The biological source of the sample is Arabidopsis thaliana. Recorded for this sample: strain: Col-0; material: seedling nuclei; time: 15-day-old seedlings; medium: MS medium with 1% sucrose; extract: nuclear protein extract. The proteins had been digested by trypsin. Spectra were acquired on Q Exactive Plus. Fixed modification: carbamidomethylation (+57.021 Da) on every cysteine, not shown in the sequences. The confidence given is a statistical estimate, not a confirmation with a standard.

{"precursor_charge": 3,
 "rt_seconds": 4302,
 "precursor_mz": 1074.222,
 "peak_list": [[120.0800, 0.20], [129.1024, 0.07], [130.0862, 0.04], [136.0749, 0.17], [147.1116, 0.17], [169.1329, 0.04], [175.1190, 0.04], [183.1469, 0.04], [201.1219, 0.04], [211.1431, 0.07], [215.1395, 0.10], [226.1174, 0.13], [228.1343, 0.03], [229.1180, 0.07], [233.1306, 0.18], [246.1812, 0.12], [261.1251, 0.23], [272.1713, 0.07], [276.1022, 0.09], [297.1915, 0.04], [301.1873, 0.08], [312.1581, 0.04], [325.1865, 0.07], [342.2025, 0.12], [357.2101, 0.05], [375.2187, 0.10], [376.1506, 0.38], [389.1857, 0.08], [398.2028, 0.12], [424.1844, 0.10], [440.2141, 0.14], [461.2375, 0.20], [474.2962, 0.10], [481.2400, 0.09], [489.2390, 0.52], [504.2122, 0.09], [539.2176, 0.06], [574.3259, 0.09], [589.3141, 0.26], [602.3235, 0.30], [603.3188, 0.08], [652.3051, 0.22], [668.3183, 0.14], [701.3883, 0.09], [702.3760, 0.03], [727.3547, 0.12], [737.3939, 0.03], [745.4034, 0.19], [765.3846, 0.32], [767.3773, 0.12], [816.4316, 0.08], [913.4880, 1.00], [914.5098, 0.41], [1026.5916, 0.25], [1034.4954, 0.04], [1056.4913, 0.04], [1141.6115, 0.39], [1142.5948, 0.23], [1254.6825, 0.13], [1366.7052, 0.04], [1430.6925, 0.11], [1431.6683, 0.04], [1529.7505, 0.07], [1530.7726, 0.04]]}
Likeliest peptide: M[Oxidation]IDILYPTAQTIDSLM[Oxidation]QLDLPAGVDVEVK
Confidence: 99%
Mods: oxidation on M1 and oxidation on M16 | Bond coverage: 17 of 28 | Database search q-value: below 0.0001
Ions assigned: {"147.11": "y(1)", "246.18": "y(2)", "375.22": "y(3)", "474.30": "y(4)", "589.31": "y(5)", "745.40": "y(7)", "816.43": "y(8)", "913.49": "y(9)", "1026.59": "y(10)", "1141.61": "y(11)", "1254.68": "y(12)", "1529.75": "y(14)", "1366.71": "y(25) 2+", "261.13": "b(2)", "376.15": "b(3)", "489.24": "b(4)", "602.32": "b(5)", "765.38": "b(6)", "129.10": "y(1)-H2O", "130.09": "y(1)-NH3", "357.21": "y(3)-H2O", "233.13": "a(2)", "461.24": "a(4)", "574.33": "a(5)", "183.15": "internal LP-CO", "201.12": "internal SL", "211.14": "internal LP", "215.14": "internal TI", "226.12": "internal PAG", "228.13": "internal AGV", "229.12": "internal ID", "276.10": "internal M[Oxidation]Q", "325.19": "internal PAGV", "342.20": "internal IDI", "389.19": "internal LM[Oxidation]Q", "398.20": "internal PTAQ", "440.21": "internal PAGVD", "504.21": "internal M[Oxidation]QLD", "136.07": "imm Y"}